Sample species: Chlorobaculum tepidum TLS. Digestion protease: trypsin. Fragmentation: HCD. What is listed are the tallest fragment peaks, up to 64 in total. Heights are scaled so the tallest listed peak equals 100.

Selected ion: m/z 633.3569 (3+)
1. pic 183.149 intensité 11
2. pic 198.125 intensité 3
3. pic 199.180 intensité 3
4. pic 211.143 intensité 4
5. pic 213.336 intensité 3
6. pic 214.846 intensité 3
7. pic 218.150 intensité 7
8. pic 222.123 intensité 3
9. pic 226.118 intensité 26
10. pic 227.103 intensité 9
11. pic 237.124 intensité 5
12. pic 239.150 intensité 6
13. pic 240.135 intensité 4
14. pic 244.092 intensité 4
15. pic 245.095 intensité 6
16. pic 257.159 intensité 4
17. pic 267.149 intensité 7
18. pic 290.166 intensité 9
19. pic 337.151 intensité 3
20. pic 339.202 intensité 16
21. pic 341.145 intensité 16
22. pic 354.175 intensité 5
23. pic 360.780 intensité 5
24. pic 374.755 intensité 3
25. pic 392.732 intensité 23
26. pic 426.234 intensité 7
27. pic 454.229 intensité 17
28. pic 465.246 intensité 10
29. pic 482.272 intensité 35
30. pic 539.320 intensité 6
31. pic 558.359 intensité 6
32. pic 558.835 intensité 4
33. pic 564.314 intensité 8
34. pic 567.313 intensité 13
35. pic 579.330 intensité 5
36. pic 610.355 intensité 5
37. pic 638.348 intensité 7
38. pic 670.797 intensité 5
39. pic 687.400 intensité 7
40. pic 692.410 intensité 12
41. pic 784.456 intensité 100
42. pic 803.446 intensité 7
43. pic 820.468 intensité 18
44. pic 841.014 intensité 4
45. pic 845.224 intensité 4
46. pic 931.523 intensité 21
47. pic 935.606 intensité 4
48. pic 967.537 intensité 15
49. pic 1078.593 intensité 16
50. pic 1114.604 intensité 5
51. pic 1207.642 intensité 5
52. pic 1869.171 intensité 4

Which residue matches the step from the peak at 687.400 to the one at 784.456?
Difference 97.056, in line with proline (P) (residue mass 97.053).

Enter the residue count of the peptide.
Peptide length = 16 residues.

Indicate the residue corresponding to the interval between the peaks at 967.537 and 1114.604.
Delta = 147.067; match: phenylalanine (F) (residue mass 147.068).

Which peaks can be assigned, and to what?
* 784.456 = y7
* 482.272 = b4
* 226.118 = internal QP
* 392.732 = y7²⁺
* 931.523 = y8
* 820.468 = b7
* 454.229 = internal PENL
* 341.145 = internal PEN
* 1078.593 = y9
* 339.202 = internal QPL
* 967.537 = b8
* 567.313 = internal PENLL
* 692.410 = b6
* 183.149 = internal PL-CO
* 465.246 = b4-NH3
* 227.103 = internal PE
* 290.166 = b5²⁺
* 564.314 = internal PQPLQ
* 687.400 = y6
* 218.150 = y2
* 803.446 = b7-NH3
* 638.348 = internal PENLLA
* 239.150 = b2-H2O
* 558.359 = y5
* 1114.604 = b9
* 579.330 = b5
* 354.175 = internal QPQ
* 211.143 = internal PL
* 244.092 = internal EN
* 257.159 = b2
* 240.135 = b2-NH3
* 198.125 = internal QP-CO

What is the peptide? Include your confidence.
KQPQPLQFFPENLLAK
Confidence in the match: 99%